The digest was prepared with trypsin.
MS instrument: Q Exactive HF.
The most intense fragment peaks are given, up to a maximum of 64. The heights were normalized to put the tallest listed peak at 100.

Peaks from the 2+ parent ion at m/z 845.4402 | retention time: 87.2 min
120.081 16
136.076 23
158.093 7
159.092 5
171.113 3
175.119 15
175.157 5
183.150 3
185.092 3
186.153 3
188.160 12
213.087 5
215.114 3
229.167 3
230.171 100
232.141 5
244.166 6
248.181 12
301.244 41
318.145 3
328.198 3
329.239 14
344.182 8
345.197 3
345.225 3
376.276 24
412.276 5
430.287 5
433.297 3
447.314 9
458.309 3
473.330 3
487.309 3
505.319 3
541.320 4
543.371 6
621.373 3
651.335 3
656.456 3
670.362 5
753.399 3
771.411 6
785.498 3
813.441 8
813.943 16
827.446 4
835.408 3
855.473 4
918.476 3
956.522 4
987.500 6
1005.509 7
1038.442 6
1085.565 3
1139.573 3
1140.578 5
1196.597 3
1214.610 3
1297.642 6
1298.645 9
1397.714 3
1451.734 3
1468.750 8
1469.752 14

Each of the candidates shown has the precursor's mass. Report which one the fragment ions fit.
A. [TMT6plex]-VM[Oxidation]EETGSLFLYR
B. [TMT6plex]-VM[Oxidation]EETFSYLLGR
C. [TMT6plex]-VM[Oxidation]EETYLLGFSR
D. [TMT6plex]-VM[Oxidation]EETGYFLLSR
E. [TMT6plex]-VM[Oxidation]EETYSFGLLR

Candidate B. Looking at matched b and y ions, we get 7 for A, 11 for B, 7 for C, 7 for D and 8 for E.

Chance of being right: 99%
Peak assignments: 120.081 [imm. F]; 136.076 [imm. Y]; 158.093 [y1-NH3]; 175.119 [y1]; 215.114 [y2-NH3]; 230.171 [cleaved tag]; 232.141 [y2]; 301.244 [a1]; 328.198 [y3-NH3]; 329.239 [b1]; 345.225 [y3]; 412.276 [b2-CH4SO]; 458.309 [y4]; 541.320 [b3-CH4SO]; 621.373 [y5]; 670.362 [b4-CH4SO]; 771.411 [b5-CH4SO]; 813.441 [prec-CH4SO 2+]; 835.408 [b5]; 855.473 [y7]; 918.476 [b6-CH4SO]; 956.522 [y8]; 1005.509 [b7-CH4SO]; 1085.565 [y9]; 1196.597 [y10-H2O]; 1214.610 [y10]; 1297.642 [y11-CH4SO]; 1298.645 [y11-CH4SO isotope]